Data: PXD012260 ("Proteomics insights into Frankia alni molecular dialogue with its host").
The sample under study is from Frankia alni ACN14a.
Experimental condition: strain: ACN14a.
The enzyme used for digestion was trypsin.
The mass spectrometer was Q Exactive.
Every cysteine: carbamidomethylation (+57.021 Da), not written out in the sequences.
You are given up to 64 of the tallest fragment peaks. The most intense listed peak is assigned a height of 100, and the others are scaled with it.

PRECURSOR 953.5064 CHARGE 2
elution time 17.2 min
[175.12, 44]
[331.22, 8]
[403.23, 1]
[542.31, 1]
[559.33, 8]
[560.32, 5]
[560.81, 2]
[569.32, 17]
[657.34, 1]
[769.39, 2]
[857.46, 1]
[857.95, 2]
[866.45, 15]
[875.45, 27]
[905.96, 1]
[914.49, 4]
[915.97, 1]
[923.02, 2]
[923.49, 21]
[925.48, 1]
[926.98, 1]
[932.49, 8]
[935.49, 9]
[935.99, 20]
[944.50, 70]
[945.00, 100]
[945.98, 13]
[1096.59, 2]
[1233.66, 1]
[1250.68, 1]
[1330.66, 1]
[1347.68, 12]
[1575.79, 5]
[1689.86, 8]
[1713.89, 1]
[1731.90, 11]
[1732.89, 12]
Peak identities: {"y1 +R": 175.12, "y2 +R": 331.22, "y4 +VE": 559.33, "y9++": 569.32, "b8": 769.39, "b9 +R": 925.48, "b13": 1347.68, "b15 +VE": 1575.79, "b16 +R": 1731.90, "b16++": 866.45, "y4-NH3": 542.31, "y5-NH3": 657.34, "y9-NH3++": 560.81, "b13-NH3": 1330.66, "b16-H2O": 1713.89, "precursor-H2O++": 944.50, "precursor-NH3++": 945.00}
Proposed peptide: LAQQAAADRIHGDVERR
How sure: fairly confident
Modified residues: none | Elemental formula: C78H132N30O26 | Theoretical neutral mass: 1904.9929 Da | Bond coverage: 5 of 16 | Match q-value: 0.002 | Protein: ATP synthase subunit delta (atpH, Q0RDB1) | Location: 176-192 | Observed mass: 1904.998 Da